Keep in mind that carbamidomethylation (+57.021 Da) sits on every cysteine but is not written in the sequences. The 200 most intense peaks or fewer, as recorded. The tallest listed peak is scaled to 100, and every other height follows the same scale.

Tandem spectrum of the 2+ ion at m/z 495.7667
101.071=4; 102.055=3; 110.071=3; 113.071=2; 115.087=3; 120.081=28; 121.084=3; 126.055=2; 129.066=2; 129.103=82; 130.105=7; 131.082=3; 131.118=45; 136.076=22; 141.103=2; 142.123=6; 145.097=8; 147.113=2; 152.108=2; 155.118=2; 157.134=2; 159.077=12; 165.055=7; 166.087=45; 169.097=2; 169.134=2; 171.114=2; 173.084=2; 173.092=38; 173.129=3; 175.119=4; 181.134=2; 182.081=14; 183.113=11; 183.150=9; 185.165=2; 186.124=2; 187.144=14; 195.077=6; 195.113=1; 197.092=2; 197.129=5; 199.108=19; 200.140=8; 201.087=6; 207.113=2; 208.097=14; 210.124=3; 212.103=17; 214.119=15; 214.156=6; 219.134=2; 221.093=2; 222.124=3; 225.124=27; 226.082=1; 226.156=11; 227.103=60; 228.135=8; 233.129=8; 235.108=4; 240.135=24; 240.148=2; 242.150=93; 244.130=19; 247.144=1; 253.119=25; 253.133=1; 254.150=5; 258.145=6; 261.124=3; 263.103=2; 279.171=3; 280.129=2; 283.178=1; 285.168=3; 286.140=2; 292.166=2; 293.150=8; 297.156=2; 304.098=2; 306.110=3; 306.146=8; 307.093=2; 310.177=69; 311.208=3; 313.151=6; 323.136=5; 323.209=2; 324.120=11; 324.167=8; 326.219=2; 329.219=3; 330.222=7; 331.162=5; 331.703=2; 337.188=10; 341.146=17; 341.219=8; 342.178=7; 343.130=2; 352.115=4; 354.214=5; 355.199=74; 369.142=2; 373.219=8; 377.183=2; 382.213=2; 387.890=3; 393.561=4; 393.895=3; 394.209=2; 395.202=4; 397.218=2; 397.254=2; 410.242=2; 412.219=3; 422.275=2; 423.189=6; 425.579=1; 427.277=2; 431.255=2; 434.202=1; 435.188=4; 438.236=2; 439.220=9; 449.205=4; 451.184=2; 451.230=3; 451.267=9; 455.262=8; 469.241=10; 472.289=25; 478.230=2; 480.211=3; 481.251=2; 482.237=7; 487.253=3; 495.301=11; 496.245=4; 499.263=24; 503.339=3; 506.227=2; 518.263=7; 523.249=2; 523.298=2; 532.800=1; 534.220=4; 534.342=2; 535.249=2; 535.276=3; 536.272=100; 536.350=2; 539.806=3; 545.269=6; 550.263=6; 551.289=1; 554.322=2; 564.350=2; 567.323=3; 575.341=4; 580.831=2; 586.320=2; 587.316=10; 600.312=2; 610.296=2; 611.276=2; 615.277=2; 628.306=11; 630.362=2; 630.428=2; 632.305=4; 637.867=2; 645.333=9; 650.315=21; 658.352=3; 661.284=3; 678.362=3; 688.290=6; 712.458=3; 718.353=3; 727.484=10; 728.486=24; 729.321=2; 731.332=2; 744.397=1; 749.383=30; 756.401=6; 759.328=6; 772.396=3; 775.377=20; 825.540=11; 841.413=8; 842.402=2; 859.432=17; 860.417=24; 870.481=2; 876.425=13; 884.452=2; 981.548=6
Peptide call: IQVNPEKY (secure, 99%)
Share of listed intensity explained: 35% | Neutral mass: 989.519 Da | Termini: one end was not made by the enzyme | Stretches of unproven order: I1-Q2
Interpreted peaks: 536.272 -> y4, 242.150 -> b2, 355.199 -> int PEK, 310.177 -> y2, 749.383 -> y6, 225.124 -> b2-NH3, 860.417 -> y7-NH3, 136.076 -> imm(Y), 650.315 -> y5, 341.146 -> int NPE, 859.432 -> y7-H2O, 182.081 -> y1, 337.188 -> int PEK-H2O, 469.241 -> int NPEK, 439.220 -> y3, 293.150 -> y2-NH3, 455.262 -> b4, 341.219 -> b3, 342.178 -> int QVN, 518.263 -> y4-H2O, 214.156 -> a2, 323.136 -> int NPE-H2O, 632.305 -> y5-H2O, 101.071 -> imm(Q), 102.055 -> imm(E), 487.253 -> p-NH3++, 438.236 -> b4-NH3, 323.209 -> b3-H2O, 292.166 -> y2-H2O

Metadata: Sample source (organism): Caenorhabditis elegans. Recorded for this sample: strain: syp-4::ha(ie29); gfp::cosa-1(meIs8); genotype: HA-tagged SYP-4, GFP-tagged COSA-1; material: meiotic nuclei from germline; time: young adult (48 hours after L1); medium: peptone-enriched nematode growth medium with E. coli OP50; treatment: bait: anti-HA antibody (SYP-4::HA); extract: anti-HA immunoprecipitation, in-gel digestion. Proteins were proteolysed with chymotrypsin.